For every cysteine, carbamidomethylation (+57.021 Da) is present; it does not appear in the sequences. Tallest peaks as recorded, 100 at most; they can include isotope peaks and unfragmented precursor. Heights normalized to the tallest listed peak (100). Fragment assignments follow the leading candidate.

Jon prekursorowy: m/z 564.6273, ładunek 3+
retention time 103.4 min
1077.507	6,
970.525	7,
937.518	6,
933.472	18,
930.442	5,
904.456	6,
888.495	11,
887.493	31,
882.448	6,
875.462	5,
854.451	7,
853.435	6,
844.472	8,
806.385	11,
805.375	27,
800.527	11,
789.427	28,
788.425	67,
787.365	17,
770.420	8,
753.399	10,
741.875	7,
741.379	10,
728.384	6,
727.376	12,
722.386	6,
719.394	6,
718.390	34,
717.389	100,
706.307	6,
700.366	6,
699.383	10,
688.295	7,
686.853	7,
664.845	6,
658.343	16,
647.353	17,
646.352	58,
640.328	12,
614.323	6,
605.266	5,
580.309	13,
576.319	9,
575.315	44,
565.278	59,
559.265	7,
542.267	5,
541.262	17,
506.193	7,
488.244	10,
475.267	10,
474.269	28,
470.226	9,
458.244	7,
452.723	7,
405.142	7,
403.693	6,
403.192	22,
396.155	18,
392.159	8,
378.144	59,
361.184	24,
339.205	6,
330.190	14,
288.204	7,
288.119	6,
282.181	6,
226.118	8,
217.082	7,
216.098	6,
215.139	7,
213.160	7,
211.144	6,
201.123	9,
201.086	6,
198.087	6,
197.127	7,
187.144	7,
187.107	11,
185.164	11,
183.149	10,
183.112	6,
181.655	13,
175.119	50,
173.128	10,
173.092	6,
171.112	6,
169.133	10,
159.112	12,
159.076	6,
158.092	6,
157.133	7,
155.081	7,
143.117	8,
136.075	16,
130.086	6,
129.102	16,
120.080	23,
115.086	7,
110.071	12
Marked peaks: 175.119 = y1+ +R; 361.184 = y3+ +AD; 474.269 = y4+ +L; 575.315 = y5+ +T; 646.352 = y6+ +A; 717.389 = y7+ +A; 788.425 = y8+ +A; 887.493 = y9+ +V; 187.107 = b2+ +VS; 658.343 = b7+; 805.375 = b8+ +M(ox); 904.456 = b9+ +V; 158.092 = y1-NH3+; 699.383 = y7-H2O+; 700.366 = y7-NH3+; 770.420 = y8-H2O+; 970.525 = y10-CH4SO+; 282.181 = b3-H2O+; 640.328 = b7-H2O+; 741.379 = b8-CH4SO+; 787.365 = b8-H2O+; 159.112 = a2+; 143.117 = int. VA-CO; 155.081 = int. AT-H2O; 171.112 = int. VA; 173.092 = int. AT; 173.128 = int. SI-CO; 183.112 = int. SI-H2O; 187.144 = int. IT-CO; 197.127 = int. IT-H2O; 201.123 = int. SI; 215.139 = int. IT; 217.082 = int. TD; 288.119 = int. TDA; 405.142 = int. DAAM(ox); 576.319 = y5+ 13C; 647.353 = y6+ 13C; 718.390 = y7+ 13C; 719.394 = y7+ 13C2; 789.427 = y8+ 13C; 806.385 = b8+ 13C; 888.495 = y9+ 13C
Proposed sequence: VSITDAAM(ox)VAAATLADR (prob. 99%)
Modified residues: oxidation on M8
Monoisotopic mass: 1690.8560 Da
Precursor mass error: +2.4 ppm
Source protein: ATP-dependent Clp protease ATP-binding subunit ClpC1 (clpC1, P9WPC9)
Protein positions: 372-388

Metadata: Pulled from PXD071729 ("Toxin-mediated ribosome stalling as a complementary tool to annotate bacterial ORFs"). The sample under study is from Mycobacterium tuberculosis H37Rv. The proteins underwent trypsin digestion. The measurements were made on Orbitrap Eclipse.